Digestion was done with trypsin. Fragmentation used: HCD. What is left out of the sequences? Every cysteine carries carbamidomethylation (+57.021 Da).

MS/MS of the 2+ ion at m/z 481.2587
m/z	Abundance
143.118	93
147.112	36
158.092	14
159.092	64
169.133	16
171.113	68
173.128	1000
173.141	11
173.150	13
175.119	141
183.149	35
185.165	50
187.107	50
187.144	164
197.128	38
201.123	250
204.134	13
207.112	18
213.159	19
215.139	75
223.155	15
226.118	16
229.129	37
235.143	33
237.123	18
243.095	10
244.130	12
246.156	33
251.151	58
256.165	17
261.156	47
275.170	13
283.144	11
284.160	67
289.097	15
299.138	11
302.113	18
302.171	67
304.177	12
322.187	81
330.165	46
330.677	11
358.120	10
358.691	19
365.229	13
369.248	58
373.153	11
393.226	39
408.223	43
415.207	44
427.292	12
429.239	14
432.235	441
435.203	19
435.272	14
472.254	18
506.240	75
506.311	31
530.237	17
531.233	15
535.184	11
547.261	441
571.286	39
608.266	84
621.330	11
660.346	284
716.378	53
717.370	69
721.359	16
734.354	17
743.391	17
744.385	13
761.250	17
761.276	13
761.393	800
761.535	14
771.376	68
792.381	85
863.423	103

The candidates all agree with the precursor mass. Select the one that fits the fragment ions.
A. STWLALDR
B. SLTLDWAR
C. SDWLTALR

Selected: B, SLTLDWAR. Matched b and y ions per candidate: 1 for A, 9 for B and 1 for C.

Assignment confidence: 0.99
Annotated peaks:
158.092,y1-NH3
159.092,immonium W
173.128,a2
175.119,y1
187.144,internal LT-CO
197.128,internal LT-H2O
201.123,b2
215.139,internal LT
229.129,y2-NH3
246.156,y2
284.160,b3-H2O
302.113,internal DW
302.171,b3
330.165,internal TLD
330.677,y5(2+)
373.153,internal DWA
415.207,y3-NH3
432.235,y3
472.254,precursor-H2O(2+)
530.237,y4-NH3
547.261,y4
660.346,y5
761.393,y6